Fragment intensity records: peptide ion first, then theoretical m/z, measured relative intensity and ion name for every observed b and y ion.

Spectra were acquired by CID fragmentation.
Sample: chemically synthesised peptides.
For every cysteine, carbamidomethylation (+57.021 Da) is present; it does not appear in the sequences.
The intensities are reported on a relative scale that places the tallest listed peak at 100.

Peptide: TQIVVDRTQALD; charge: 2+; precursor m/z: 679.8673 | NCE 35
{230.11, 8} b_2
{247.13, 3} y_2
{318.17, 4} y_3
{343.20, 9} b_3
{442.27, 7} b_4
{446.22, 3} y_4
{457.26, 1} b_8^2+
{521.29, 4} b_9^2+
{541.33, 7} b_5
{547.27, 18} y_5
{556.81, 52} b_10^2+
{565.31, 3} y_10^2+
{613.35, 100} b_11^2+
{629.34, 2} y_11^2+
{656.36, 4} b_6
{703.37, 5} y_6
{812.46, 6} b_7
{818.40, 14} y_7
{913.51, 8} b_8
{917.47, 18} y_8
{1016.54, 18} y_9
{1041.57, 19} b_9
{1112.61, 19} b_10
{1129.62, 15} y_10

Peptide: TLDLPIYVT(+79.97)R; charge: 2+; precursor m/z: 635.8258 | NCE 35
{215.14, 14} b_2
{330.17, 46} b_3
{356.13, 4} y_2
{366.18, 2} y_5^2+
{414.70, 5} y_6^2+
{443.25, 29} b_4
{455.20, 4} y_3
{471.25, 4} y_7^2+
{528.76, 3} y_8^2+
{540.30, 6} b_5
{585.30, 4} y_9^2+
{618.26, 26} y_4
{653.39, 4} b_6
{731.35, 6} y_5
{816.45, 3} b_7
{828.40, 100} y_6
{915.52, 3} b_8
{941.49, 10} y_7
{1056.51, 37} y_8

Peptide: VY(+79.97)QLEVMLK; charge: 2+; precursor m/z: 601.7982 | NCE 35
{260.20, 14} y_2
{343.11, 64} b_2
{391.24, 46} y_3
{430.75, 1} y_7^2+
{471.16, 63} b_3
{490.31, 57} y_4
{552.26, 5} y_8^2+
{584.25, 45} b_4
{619.35, 72} y_5
{713.29, 24} b_5
{732.43, 67} y_6
{812.36, 29} b_6
{860.49, 100} y_7
{943.40, 26} b_7
{1056.48, 21} b_8
{1103.52, 32} y_8

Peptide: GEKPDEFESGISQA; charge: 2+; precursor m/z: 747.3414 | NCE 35
{218.11, 1} y_2
{305.15, 9} y_3
{315.17, 2} b_3
{418.23, 1} y_4
{475.25, 3} y_5
{527.25, 5} b_5
{562.28, 10} y_6
{595.27, 5} b_11^2+
{638.79, 2} b_12^2+
{654.31, 100} y_12^2+
{656.29, 11} b_6
{691.33, 10} y_7
{702.82, 30} b_13^2+
{718.83, 2} y_13^2+
{803.36, 8} b_7
{838.39, 7} y_8
{932.40, 20} b_8
{967.44, 3} y_9
{1019.43, 7} b_9
{1076.45, 5} b_10
{1179.52, 18} y_11
{1189.54, 44} b_11
{1276.57, 14} b_12
{1307.61, 3} y_12

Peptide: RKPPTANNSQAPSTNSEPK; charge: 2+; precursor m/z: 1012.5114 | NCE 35
{285.20, 1} b_2
{460.24, 5} y_4
{574.28, 2} y_5
{580.36, 2} b_5
{583.31, 1} b_11^2+
{651.39, 3} b_6
{675.33, 3} y_6
{687.32, 2} y_13^2+
{762.36, 2} y_7
{765.44, 6} b_7
{782.89, 8} b_15^2+
{826.41, 4} b_16^2+
{859.42, 36} y_8
{870.41, 7} y_17^2+
{879.48, 4} b_8
{890.93, 100} b_17^2+
{930.45, 17} y_9
{939.46, 10} b_18^2+
{966.51, 4} b_9
{1094.57, 18} b_10
{1145.54, 3} y_11
{1165.61, 54} b_11
{1259.59, 2} y_12
{1262.66, 2} b_12
{1349.69, 4} b_13
{1373.63, 2} y_13
{1444.67, 2} y_14
{1450.74, 6} b_14
{1564.78, 3} b_15
{1651.81, 3} b_16
{1739.82, 10} y_17
{1780.86, 22} b_17

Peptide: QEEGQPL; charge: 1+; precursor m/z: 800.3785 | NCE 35
{229.15, 4} y_2
{258.11, 2} b_2
{357.21, 3} y_3
{387.15, 5} b_3
{444.17, 14} b_4
{543.28, 2} y_5
{572.23, 100} b_5
{669.28, 24} b_6